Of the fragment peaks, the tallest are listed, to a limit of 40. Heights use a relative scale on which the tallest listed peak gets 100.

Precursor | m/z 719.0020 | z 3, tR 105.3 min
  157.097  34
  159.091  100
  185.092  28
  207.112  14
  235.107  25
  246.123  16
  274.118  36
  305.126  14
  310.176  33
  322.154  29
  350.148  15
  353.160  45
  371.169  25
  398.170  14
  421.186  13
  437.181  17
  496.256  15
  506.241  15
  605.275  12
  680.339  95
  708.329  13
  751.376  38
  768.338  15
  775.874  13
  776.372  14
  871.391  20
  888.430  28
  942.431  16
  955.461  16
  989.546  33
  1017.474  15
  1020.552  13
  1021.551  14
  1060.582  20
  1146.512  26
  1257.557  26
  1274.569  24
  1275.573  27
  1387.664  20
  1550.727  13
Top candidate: PSWYAYIQEEHAPSWYK, 99%
Calculated mass: 2153.9847 Da
Backbone bonds with an ion: 12 of 16
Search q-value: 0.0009
Ions assigned:
a(2) 157.097
Imm-W 159.091
b(2) 185.092
internal YA-CO 207.112
internal YA 235.107
internal SW-CO 246.123
internal SW 274.118
y(2) 310.176
internal WY-CO 322.154
internal WY 350.148
b(3)-H2O 353.160
b(3) 371.169
internal YAY 398.170
internal WYA 421.186
internal SWY 437.181
y(3) 496.256
b(5) 605.275
y(5) 680.339
y(6) 751.376
b(6) 768.338
y(12)++ 775.874
y(12)++ iso1 776.372
y(7) 888.430
y(8) 1017.474
y(9) 1146.512
y(10)-NH3 1257.557
y(10) 1274.569
y(10) iso1 1275.573
y(11) 1387.664
y(12) 1550.727

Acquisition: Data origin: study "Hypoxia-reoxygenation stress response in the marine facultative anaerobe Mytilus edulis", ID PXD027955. The sample material stems from Mytilus edulis. Sample details: material: digestive gland mitochondria; extract: phosphoprotein enrichment; treatment: hypoxia-reoxygenation (10 min anoxia, 15 min reoxygenation). Digestion was done with trypsin. Instrument: Q Exactive.